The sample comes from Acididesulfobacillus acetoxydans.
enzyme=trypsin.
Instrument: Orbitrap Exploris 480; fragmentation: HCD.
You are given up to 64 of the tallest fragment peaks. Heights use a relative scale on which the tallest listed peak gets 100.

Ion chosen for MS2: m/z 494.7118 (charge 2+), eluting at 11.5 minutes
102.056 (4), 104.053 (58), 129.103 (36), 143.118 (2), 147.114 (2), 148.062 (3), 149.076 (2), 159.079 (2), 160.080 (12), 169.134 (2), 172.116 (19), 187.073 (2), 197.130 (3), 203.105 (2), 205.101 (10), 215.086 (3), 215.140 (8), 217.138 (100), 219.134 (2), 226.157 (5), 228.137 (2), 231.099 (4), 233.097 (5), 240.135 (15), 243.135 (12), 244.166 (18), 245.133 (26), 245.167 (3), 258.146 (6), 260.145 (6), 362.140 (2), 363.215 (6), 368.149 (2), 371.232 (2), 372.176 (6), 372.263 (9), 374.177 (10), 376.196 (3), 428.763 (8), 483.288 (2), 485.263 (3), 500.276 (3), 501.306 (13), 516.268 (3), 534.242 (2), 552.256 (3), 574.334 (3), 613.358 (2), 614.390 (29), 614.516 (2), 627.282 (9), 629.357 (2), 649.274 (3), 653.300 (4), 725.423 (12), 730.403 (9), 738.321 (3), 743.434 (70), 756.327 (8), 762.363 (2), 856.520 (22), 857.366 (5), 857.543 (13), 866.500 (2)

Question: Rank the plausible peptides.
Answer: MTEMKYGE 99%

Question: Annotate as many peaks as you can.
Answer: 102.06 = immonium E, 104.05 = immonium M, 148.06 = y1, 187.07 = y2-H2O, 205.10 = a2, 215.09 = b2-H2O, 233.10 = b2, 362.14 = b3, 368.15 = y3, 627.28 = y5, 738.32 = y6-H2O, 756.33 = y6, 857.37 = y7

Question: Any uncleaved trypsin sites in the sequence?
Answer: 1, on the C-terminal side of K5.